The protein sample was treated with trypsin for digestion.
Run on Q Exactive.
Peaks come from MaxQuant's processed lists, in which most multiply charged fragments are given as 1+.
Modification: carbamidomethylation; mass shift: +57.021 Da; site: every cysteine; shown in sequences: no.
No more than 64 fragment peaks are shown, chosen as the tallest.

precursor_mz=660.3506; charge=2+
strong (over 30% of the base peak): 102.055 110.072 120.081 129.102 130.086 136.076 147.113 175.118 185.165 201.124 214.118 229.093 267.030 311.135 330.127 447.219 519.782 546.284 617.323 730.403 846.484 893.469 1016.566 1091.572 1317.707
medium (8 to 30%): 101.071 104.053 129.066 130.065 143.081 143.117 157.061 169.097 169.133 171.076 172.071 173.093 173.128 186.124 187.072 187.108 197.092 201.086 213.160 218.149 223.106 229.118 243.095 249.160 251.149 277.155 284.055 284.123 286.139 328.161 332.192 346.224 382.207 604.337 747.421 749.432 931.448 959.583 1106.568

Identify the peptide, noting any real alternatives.
VNGGVYLAVDNAK
Reliability: confident, 99%

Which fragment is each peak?
- 129.10: y1-H2O
- 130.09: y1-NH3
- 136.08: imm(Y)
- 147.11: y1
- 186.12: a2
- 197.09: b2-NH3
- 201.12: y2-NH3
- 214.12: b2
- 218.15: y2
- 229.09: internal NGG
- 286.14: internal AVD
- 311.14: b4-NH3
- 328.16: b4
- 332.19: y3
- 447.22: y4
- 546.28: y5
- 617.32: y6
- 730.40: y7
- 893.47: y8